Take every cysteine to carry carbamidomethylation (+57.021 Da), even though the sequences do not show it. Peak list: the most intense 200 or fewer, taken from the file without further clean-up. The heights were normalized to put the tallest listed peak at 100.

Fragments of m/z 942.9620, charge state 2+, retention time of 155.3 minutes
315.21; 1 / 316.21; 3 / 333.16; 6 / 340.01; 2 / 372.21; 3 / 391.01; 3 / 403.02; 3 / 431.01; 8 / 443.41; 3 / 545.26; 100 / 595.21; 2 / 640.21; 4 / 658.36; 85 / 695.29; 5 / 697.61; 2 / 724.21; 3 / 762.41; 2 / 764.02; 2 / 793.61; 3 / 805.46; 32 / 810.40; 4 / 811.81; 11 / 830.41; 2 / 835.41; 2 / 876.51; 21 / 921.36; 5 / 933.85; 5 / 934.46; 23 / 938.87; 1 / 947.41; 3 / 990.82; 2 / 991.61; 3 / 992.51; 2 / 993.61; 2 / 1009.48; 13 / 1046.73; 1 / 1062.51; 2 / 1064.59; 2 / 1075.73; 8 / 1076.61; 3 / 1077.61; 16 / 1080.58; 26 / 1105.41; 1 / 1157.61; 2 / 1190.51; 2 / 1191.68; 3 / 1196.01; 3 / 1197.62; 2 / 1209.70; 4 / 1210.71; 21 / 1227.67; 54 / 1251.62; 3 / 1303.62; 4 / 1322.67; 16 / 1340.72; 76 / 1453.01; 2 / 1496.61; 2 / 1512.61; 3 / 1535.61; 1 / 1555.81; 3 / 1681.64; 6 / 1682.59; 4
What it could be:
#1 MMTAFLDQAAFLPDEGK (99%)
Modified residues: none
Molecular formula: C84H129N19O26S2
Theoretical neutral mass: 1883.8798 Da
Precursor mass error: +15.7 ppm
Matched intensity: 79%
Cleavages seen: 10 of 16
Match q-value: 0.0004
Protein's organism: Desulfococcus multivorans
Neutral mass: 1883.909 Da
Fragment ions: 315.21 y3-H2O; 316.21 y3-NH3; 333.16 y3; 545.26 y5; 658.36 y6; 695.29 b6; 805.46 y7; 810.40 b7; 811.81 y15^2; 876.51 y8; 921.36 b8-NH3; 947.41 y9; 991.61 b9-H2O; 1009.48 b9; 1062.51 b10-H2O; 1075.73 y10; 1076.61 y10+i; 1080.58 b10; 1209.70 b11-H2O; 1210.71 b11-NH3; 1227.67 b11; 1303.62 y12; 1322.67 b12-H2O; 1340.72 b12

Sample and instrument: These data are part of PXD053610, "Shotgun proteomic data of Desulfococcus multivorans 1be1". This sample is of Desulfococcus multivorans DSM 2059 origin. The sample: strain: 1be1 (DSM 2059); material: cells; extract: whole-cell lysate, tryptic digest (soluble proteins, shotgun). Digested with trypsin. The instrument in this experiment was Bruker Daltonics amaZon series. Low-resolution MS/MS; allow 0.5 m/z on fragment masses.